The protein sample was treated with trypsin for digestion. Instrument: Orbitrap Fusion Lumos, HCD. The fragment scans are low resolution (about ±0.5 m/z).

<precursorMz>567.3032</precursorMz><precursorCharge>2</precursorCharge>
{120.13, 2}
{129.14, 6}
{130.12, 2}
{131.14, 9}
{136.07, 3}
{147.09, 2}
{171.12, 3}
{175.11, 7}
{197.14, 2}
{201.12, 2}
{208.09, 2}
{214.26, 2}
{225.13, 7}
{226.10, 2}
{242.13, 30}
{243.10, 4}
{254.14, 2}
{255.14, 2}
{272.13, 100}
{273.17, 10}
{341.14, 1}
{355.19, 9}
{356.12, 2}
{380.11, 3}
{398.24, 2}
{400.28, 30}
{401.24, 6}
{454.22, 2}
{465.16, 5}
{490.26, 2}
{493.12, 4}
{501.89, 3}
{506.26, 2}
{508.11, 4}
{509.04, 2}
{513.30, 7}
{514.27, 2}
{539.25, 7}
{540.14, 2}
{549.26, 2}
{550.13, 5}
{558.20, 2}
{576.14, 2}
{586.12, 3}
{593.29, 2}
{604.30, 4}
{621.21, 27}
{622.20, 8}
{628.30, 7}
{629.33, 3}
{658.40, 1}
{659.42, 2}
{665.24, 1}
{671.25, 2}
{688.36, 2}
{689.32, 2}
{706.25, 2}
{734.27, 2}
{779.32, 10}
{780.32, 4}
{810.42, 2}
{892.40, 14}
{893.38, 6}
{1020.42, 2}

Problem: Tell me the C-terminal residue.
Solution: Arginine, symbol R.

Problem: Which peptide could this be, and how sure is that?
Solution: LQIC[Trioxidation]DIKPR
Probability correct: 0.90

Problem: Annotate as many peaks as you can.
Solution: 175.11 [y1] | 272.13 [y2] | 400.28 [y3] | 513.30 [y4] | 628.30 [y5] | 779.32 [y6] | 892.40 [y7] | 242.13 [b2] | 355.19 [b3] | 621.21 [b5] | 734.27 [b6] | 225.13 [b2-17] | 604.30 [b5-17] | 356.12 [b3 13C] | 401.24 [y3 13C] | 514.27 [y4 13C] | 622.20 [b5 13C] | 629.33 [y5 13C] | 780.32 [y6 13C] | 893.38 [y7 13C]

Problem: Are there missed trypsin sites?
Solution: No missed cleavages.

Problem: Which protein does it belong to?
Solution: Titin (TTN, Q8WZ42), residues 13895 to 13903.